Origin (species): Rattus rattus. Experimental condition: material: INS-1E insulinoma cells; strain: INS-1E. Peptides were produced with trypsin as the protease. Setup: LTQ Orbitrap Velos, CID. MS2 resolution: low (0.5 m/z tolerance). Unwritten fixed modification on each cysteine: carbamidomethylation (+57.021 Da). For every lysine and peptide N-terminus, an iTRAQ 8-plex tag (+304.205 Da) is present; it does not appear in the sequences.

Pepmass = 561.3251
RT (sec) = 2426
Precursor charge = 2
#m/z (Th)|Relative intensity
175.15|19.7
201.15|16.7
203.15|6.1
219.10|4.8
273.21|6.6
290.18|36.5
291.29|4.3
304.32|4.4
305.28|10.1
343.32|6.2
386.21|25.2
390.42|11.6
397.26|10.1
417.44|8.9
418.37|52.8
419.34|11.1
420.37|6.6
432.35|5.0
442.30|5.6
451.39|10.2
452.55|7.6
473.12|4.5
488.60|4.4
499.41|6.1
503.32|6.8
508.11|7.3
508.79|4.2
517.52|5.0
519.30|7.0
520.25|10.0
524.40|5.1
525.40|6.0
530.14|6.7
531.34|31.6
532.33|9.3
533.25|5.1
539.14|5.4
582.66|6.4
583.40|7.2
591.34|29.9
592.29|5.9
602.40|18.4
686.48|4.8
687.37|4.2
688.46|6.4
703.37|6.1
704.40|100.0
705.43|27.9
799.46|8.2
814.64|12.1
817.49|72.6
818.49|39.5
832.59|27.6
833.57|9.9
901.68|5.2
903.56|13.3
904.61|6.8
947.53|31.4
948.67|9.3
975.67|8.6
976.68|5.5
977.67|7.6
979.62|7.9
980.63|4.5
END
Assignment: ILATEDR (prob. 98%)
Modifications: only the fixed ones
Elemental formula: C41[13C]7H84N13[15N]O16
Mass error: -3.4 ppm
Share of listed intensity explained: 50%
Bond coverage: 6 of 6
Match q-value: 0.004
From protein: Ras-related protein Rab-9A (Rab9a, Q99P75)
Labelled peaks: 704.40: y6, 418.37: b1, 290.18: y2, 531.34: b2, 947.53: b6, 591.34: y5, 705.43: y6 isotope, 832.59: b5, 175.15: y1, 602.40: b3, 390.42: a1, 520.25: y4, 833.57: b5 isotope, 532.33: b2 isotope, 948.67: b6 isotope, 273.21: y2-NH3, 703.37: b4, 592.29: y5 isotope